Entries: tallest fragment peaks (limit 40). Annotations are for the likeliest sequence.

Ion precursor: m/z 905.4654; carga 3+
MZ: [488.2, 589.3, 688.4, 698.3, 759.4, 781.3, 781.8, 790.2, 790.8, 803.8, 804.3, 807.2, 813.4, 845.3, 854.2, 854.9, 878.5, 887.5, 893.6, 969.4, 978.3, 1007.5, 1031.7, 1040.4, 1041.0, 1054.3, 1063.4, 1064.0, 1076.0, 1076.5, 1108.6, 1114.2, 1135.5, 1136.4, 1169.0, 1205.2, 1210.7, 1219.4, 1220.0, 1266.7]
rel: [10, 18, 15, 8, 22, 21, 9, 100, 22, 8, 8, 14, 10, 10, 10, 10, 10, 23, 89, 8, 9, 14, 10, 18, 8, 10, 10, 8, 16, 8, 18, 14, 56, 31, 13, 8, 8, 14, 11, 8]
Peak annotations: {"488.2": "y4", "589.3": "y5", "688.4": "y6", "759.4": "y7", "1007.5": "y9", "1108.6": "y10", "1266.7": "y12", "698.3": "y13(2+)", "790.2": "y15(2+)", "1040.4": "y19(2+)", "1076.0": "y20(2+)", "1169.0": "y21(2+)", "1219.4": "y22(2+)", "813.4": "y22(3+)", "878.5": "b7", "1135.5": "b9", "804.3": "b14(2+)", "978.3": "b17(2+)", "1063.4": "b19(2+)", "1114.2": "b20(2+)", "781.3": "y15-H2O(2+)", "1210.7": "y22-H2O(2+)", "969.4": "b17-H2O(2+)", "1205.2": "b22-H2O(2+)", "854.9": "y16(2+) or b15(2+)", "1136.4": "b9 M+1"}
Call: YLTWASRQEPSQ[Deamidated]GTTTFAVTSILR [85%]; else YLTWASRQ[Deamidated]EPSQGTTTFAVTSILR [10%]
Formula: C121H188N32O39 | Calculated mass: 2713.3711 Da | Bonds covered: 14 of 23 | Protein match: Immunoglobulin heavy constant alpha 1 (IGHA1, P01876) | Residues the ladder does not order: Y1-L2, S6-R7, Q8-E9, P10-S11, G13-T14, T16-F17, S21-R24

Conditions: Sample organism: Homo sapiens. The sample was digested using trypsin. Mass spectrometer: LTQ Orbitrap Velos. MS2 resolution: low (0.5 m/z tolerance).